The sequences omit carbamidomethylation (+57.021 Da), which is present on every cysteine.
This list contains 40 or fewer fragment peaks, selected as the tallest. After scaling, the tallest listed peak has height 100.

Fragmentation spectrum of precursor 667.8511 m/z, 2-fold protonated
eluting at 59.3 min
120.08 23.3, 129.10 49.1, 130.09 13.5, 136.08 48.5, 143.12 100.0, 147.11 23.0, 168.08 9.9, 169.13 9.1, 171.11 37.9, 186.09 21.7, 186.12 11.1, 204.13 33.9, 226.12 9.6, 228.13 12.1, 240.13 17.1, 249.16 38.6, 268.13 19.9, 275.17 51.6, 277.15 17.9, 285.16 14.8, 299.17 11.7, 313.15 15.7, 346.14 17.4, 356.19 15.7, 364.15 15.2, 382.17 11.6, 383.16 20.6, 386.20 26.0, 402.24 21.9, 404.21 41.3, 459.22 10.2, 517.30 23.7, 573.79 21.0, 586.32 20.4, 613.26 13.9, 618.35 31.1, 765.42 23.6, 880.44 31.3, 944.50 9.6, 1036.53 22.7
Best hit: AVQGVDFTIEAGK
Conf.: secure
PTMs: none
Theoretical neutral mass: 1333.6878 Da
Matched intensity: 70%
Measured neutral mass: 1333.688 Da
Order not fixed by the main ion series: A1-V2
Fragment annotation:
120.08 23.3 "Imm-F", 129.10 49.1 "y1-H2O", 130.09 13.5 "y1-NH3", 136.08 48.5 "?", 143.12 100.0 "a2", 147.11 23.0 "y1", 168.08 9.9 "?", 169.13 9.1 "?", 171.11 37.9 "b2", 186.09 21.7 "internal QG", 186.12 11.1 "y2-H2O", 204.13 33.9 "y2", 226.12 9.6 "?", 228.13 12.1 "internal VQ", 240.13 17.1 "?", 249.16 38.6 "?", 268.13 19.9 "?", 275.17 51.6 "y3", 277.15 17.9 "?", 285.16 14.8 "internal VQG", 299.17 11.7 "b3", 313.15 15.7 "?", 346.14 17.4 "internal DFT-H2O", 356.19 15.7 "b4", 364.15 15.2 "internal DFT", 382.17 11.6 "?", 383.16 20.6 "?", 386.20 26.0 "y4-H2O", 402.24 21.9 "?", 404.21 41.3 "y4", 459.22 10.2 "?", 517.30 23.7 "y5", 573.79 21.0 "y11-H2O++", 586.32 20.4 "?", 613.26 13.9 "?", 618.35 31.1 "y6", 765.42 23.6 "y7", 880.44 31.3 "y8", 944.50 9.6 "?", 1036.53 22.7 "y10"

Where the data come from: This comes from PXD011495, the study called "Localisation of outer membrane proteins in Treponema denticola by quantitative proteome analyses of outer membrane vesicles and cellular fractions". The biological material was derived from Treponema denticola ATCC 35405. Sample details: strain: ATCC 35405. Digestion enzyme: trypsin. Which instrument and fragmentation? Q Exactive and HCD.